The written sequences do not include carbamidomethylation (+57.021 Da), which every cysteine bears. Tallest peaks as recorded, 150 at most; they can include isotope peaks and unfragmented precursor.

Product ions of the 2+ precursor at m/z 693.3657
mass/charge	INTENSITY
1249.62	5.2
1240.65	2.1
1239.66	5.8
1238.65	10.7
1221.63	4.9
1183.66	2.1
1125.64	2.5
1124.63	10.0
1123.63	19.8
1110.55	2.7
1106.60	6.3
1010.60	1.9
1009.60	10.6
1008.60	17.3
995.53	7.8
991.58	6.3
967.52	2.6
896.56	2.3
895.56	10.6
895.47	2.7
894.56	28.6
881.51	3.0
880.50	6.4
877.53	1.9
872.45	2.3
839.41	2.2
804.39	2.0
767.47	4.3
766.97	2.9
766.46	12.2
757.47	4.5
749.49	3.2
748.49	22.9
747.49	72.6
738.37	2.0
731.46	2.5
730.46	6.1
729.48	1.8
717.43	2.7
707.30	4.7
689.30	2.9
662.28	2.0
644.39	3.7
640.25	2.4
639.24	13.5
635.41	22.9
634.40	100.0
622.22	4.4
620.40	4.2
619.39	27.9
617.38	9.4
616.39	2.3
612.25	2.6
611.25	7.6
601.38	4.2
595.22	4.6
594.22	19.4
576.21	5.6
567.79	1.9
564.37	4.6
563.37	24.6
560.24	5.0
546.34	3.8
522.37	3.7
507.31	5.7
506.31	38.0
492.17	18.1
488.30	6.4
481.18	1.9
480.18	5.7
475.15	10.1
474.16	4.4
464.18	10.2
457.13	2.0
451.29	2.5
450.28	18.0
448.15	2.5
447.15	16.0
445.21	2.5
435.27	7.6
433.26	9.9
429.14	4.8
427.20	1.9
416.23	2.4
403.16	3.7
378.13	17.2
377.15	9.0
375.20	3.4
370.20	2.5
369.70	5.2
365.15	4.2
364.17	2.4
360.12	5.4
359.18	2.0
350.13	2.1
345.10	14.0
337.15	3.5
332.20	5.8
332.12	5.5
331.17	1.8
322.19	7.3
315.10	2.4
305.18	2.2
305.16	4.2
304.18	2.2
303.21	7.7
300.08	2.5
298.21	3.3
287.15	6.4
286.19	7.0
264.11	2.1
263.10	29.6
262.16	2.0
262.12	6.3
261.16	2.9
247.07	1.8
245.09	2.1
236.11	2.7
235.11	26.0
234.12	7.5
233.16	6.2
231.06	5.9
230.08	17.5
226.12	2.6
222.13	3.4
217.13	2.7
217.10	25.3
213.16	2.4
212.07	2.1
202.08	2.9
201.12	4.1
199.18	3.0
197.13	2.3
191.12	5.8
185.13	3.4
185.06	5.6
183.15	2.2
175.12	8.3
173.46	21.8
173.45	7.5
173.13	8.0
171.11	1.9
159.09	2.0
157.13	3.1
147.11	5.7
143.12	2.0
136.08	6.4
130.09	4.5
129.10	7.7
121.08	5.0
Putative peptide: FDDNFIALFRK
Probability correct: 0.99
Theoretical neutral mass: 1384.7139 Da; Explained intensity: 62%; Bonds covered: 10 of 10; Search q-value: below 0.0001; Source protein: D-galactose/methyl-galactoside binding periplasmic protein MglB (mglB, D5RD12); Protein positions: 46-56; Organism: Fusobacterium nucleatum; Order not fixed by the main ion series: none
Fragment matches:
y1 147.11
y2 303.21
y3 450.28
y4 563.37
y5 634.40
y6 747.49
y7 894.56
y8 1008.60
y9 1123.63
y10 1238.65
b2 263.10
b3 378.13
b4 492.17
b5 639.24
y1-H2O 129.10
y1-NH3 130.09
y2-NH3 286.19
y3-NH3 433.26
y4-NH3 546.34
y5-NH3 617.38
y6-NH3 730.46
y7-NH3 877.53
y8-NH3 991.58
y9-NH3 1106.60
b2-H2O 245.09
b3-H2O 360.12
b4-H2O 474.16
b4-NH3 475.15
b5-NH3 622.22
a2 235.11
a3 350.13
a4 464.18
a5 611.25
internal IA-CO 157.13
internal IA 185.13
internal DN-CO 202.08
internal DN 230.08
internal DD 231.06
internal FI-CO 233.16
internal NF-CO 234.12
internal FI 261.16
internal NF 262.12
internal IAL 298.21
internal FR 304.18
internal FIA 332.20
internal DDN 345.10
internal NFI 375.20
internal DNF 377.15
internal ALFR 488.30
a2 M+1 236.11
b2 M+1 264.11
y3 M+1 451.29
y4 M+1 564.37
a5 M+1 612.25
y5 M+1 635.41
b5 M+1 640.25
y6-NH3 M+1 731.46
y6 M+1 748.49
y6 M+2 749.49
y7 M+1 895.56
y7 M+2 896.56
y8 M+1 1009.60
y8 M+2 1010.60
y9 M+1 1124.63
y9 M+2 1125.64
y10 M+1 1239.66

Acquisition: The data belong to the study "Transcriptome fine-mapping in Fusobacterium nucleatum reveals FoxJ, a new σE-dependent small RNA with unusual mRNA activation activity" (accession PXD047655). The sample comes from Fusobacterium nucleatum subsp. nucleatum ATCC 23726. Sample details: strain: ATCC 23726; material: cells; genome: NZ_CP028109.1. Proteins were subjected to digestion with trypsin. Instrument = Orbitrap Fusion; fragmentation = HCD.